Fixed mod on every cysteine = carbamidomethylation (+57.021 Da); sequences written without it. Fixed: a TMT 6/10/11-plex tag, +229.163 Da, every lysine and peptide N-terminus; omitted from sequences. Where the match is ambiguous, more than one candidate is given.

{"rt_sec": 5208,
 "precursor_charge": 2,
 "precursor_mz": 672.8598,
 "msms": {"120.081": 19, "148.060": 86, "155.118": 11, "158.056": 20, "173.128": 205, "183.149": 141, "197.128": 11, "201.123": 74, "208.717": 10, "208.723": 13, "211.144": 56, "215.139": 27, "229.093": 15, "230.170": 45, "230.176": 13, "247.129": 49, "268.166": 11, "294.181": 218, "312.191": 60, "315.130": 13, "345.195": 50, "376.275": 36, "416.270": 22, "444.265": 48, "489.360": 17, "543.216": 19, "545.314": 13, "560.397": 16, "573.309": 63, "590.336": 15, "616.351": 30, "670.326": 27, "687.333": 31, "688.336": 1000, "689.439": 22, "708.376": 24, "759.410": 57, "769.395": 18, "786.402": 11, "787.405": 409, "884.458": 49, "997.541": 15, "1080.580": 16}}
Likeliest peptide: DVEDVPITVE
How sure: very high
Modifications: only the fixed ones
Chemical formula: C56[13C]4H98N11[15N]O22
Calculated mass: 1343.7023 Da
Protein match: Bystin (BYSL, Q13895)
Position in protein: 428-437
Observed mass: 1343.705 Da
Order not fixed by the main ion series: none
Assignments:
148.060: y1
247.129: y2
345.195: b1
444.265: b2
573.309: b3
688.336: b4
787.405: b5
884.458: b6
997.541: b7
670.326: b4-H2O
769.395: b5-H2O
1080.580: b8-H2O
416.270: a2
545.314: a3
759.410: a5
173.128: internal-TV-CO
183.149: internal-PI-CO
197.128: internal-VP
201.123: internal-TV
211.144: internal-PI
215.139: internal-IT
294.181: internal-PIT-H2O
312.191: internal-PIT
230.170: intact tag

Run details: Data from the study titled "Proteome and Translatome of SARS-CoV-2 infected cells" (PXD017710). The sample was prepared from Homo sapiens. Recorded for this sample: run type: fraction series; material: cells; fraction: 1. Protease for the digest: trypsin. The instrument was Q Exactive HF, and the fragmentation method was HCD.